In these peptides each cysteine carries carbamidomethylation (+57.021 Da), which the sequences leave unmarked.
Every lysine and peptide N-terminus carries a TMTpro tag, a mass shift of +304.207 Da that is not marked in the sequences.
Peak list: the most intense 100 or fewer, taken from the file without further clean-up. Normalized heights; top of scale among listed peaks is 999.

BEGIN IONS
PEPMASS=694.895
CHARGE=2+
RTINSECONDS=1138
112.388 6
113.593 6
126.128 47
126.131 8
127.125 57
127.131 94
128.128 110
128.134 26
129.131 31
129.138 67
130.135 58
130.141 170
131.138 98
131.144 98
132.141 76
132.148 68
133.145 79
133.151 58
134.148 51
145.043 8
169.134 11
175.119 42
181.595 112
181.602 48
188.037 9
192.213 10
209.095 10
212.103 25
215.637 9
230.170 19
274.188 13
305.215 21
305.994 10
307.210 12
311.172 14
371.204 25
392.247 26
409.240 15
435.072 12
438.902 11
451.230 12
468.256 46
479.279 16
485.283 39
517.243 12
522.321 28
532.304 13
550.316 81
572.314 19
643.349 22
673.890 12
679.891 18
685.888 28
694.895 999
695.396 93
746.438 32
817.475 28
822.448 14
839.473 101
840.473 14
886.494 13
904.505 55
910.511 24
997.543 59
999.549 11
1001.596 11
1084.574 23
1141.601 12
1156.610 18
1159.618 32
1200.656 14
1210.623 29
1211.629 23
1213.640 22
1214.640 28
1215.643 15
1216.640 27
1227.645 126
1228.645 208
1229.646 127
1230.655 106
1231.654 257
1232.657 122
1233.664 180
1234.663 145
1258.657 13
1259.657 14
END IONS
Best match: SSAPVASPNVR
Confidence: high, 99%
PTMs: only the fixed ones
Formula: C53[13C]7H102N16[15N]2O19
Calculated mass: 1387.7744 Da
Bond coverage: 8 of 10
Neutral mass: 1387.775 Da
Order not fixed by the main ion series: P4-V5, P8-N9
Interpreted peaks: 175.12: y1 | 274.19: y2 | 485.28: y4 | 572.31: y5 | 643.35: y6 | 839.47: y8 | 910.51: y9 | 997.54: y10 | 392.25: b1 | 479.28: b2 | 550.32: b3 | 746.44: b5 | 817.48: b6 | 904.51: b7 | 371.20: y3-NH3 | 468.26: y4-NH3 | 822.45: y8-NH3 | 532.30: b3-H2O | 886.49: b7-H2O | 522.32: a3 | 685.89: precursor-H2O^2 | 694.90: precursor^2 | 311.17: PNV internal | 305.22: intact tag | 126.13: reporter ion | 126.13: reporter ion | 127.13: reporter ion | 127.13: reporter ion | 128.13: reporter ion | 128.13: reporter ion | 129.13: reporter ion | 129.14: reporter ion | 130.14: reporter ion | 130.14: reporter ion | 131.14: reporter ion | 131.14: reporter ion | 132.14: reporter ion | 132.15: reporter ion | 133.15: reporter ion | 133.15: reporter ion | 134.15: reporter ion | 695.40: precursor^2 13C | 840.47: y8 13C

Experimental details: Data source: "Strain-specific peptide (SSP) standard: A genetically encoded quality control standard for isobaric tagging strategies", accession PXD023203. The sample originates from Mus musculus. The sample: material: liver; mixed channels: liver from 8 mouse strains (129S1/SvImJ, A/J, C57BL/6J, CAST/EiJ, NOD/ShiLtJ, NZO/HlLtJ, PWK/PhJ, WSB/EiJ). The peptides result from digestion with trypsin. MS/MS on Orbitrap Eclipse, fragmentation by HCD.